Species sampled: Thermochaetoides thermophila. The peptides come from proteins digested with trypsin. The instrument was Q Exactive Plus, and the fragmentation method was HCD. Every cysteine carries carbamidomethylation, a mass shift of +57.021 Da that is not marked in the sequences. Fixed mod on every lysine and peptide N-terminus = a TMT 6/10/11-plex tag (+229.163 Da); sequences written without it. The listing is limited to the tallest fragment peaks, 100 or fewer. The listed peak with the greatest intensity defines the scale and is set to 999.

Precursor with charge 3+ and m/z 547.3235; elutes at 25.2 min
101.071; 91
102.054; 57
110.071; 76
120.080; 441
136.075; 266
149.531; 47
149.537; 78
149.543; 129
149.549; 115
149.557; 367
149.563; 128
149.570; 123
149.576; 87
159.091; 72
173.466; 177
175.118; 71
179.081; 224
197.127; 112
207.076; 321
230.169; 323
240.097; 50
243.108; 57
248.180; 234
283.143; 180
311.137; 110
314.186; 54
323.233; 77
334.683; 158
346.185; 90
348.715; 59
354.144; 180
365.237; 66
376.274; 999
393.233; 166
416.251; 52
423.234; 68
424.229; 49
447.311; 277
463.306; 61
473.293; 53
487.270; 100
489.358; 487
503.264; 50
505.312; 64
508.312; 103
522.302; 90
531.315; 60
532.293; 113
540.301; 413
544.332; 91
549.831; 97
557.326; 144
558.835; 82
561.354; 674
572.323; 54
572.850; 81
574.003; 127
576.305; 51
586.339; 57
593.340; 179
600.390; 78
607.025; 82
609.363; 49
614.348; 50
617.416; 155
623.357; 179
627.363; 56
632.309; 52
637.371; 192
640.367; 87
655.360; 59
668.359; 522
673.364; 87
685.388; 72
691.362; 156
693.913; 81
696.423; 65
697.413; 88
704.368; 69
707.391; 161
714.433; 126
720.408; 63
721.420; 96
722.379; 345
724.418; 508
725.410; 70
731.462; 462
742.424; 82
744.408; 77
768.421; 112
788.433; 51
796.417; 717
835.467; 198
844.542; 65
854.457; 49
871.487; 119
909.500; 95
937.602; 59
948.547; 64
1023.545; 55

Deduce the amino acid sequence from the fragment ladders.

The precursor ion (m/z 547.3235, charge 3+) has a neutral mass of 1638.949 Da.

Series: y; read from: C-terminus; start: water plus a proton (19.018):
y1 376.274: +357.256 = K(+229.16)
y2 489.358: +113.084 = L/I
y3 617.416: +128.058 = Q
y4 731.462: +114.046 = N
y5 844.542: +113.080 = L/I
Final y -> MH+: 795.41 = a gap, not read here

Here is the b series, read from the N-terminus and starting from a proton (1.007):
b1 393.233: +392.226 = Y with the terminal +229.16
b2 540.301: +147.068 = F
b3 668.359: +128.058 = Q
b4 796.417: +128.058 = Q
b5 909.500: +113.083 = L/I
b6 1023.545: +114.045 = N
From the final b ion to the whole peptide (MH+ minus water): 598.40 = a gap, not read here

The peptide comes out as YFQQINQLK, calculated mass 1638.950 Da. Note that the steps do not separate L from I.

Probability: 0.99
Assigned peaks: 101.071 [Q immonium], 120.080 [F immonium], 136.075 [Y immonium], 230.169 [tag ion], 365.237 [a1], 376.274 [y1], 393.233 [b1], 489.358 [y2], 540.301 [b2], 600.390 [y3-NH3], 617.416 [y3], 640.367 [a3], 668.359 [b3], 714.433 [y4-NH3], 731.462 [y4], 768.421 [a4], 796.417 [b4], 844.542 [y5], 909.500 [b5], 1023.545 [b6]